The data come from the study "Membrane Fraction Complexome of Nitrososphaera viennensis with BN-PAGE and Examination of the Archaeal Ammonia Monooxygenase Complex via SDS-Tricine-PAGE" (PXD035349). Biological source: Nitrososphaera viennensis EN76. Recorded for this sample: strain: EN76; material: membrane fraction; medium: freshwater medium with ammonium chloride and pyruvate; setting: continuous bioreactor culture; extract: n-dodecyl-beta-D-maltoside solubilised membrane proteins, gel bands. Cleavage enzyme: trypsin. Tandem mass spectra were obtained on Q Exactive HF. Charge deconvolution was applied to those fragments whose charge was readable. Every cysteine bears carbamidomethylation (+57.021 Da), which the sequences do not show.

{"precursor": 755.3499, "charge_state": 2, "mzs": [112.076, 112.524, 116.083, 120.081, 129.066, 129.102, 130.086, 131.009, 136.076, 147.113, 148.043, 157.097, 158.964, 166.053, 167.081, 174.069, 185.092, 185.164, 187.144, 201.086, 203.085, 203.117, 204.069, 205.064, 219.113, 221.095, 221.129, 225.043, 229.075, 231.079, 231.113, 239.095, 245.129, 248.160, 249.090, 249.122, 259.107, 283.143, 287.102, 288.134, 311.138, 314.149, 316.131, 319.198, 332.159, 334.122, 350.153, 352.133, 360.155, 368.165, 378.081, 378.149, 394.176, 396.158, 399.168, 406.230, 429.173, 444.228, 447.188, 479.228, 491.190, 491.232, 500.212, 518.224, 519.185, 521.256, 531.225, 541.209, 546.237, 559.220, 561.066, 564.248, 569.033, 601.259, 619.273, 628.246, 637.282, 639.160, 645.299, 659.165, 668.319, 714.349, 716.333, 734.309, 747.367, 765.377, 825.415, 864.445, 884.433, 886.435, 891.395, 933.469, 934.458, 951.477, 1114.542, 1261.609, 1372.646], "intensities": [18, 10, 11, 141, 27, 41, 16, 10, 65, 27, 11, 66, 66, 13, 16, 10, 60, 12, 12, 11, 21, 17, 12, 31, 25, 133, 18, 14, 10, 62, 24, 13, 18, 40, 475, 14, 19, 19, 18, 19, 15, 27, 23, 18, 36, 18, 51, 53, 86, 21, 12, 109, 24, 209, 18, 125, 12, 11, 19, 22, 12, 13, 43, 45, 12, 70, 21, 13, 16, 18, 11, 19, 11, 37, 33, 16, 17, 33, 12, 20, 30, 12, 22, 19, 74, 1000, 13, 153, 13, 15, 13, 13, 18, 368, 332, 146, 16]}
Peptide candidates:
* M[Oxidation]TFYSVPFDSATK (0.99)
Formula: C69H100N14O22S | Error: -0.3 ppm | Cleavages seen: 11 of 12 | Order taken from the database: M1-T2
What each peak is: 120.08 [imm(F)]; 129.10 [y1-H2O]; 130.09 [y1-NH3]; 136.08 [imm(Y)]; 147.11 [y1]; 185.09 [b2-CH4SO]; 221.10 [a2]; 221.13 [internal TF-CO]; 231.08 [b2-H2O]; 231.11 [internal TF-H2O]; 245.13 [internal PF]; 248.16 [y2]; 249.09 [b2]; 249.12 [internal TF]; 283.14 [internal FY-CO]; 311.14 [internal FY]; 319.20 [y3]; 332.16 [b3-CH4SO]; 360.16 [internal PFD]; 368.17 [a3]; 378.15 [b3-H2O]; 396.16 [b3]; 406.23 [y4]; 447.19 [internal PFDS]; 518.22 [internal PFDSA]; 521.26 [y5]; 531.23 [a4]; 541.21 [b4-H2O]; 559.22 [b4]; 619.27 [internal PFDSAT]; 628.25 [b5-H2O]; 668.32 [y6]; 747.37 [y7-H2O]; 765.38 [y7]; 864.45 [y8]; 933.47 [y9-H2O]; 934.46 [y9-NH3]; 951.48 [y9]; 1114.54 [y10]; 1261.61 [y11]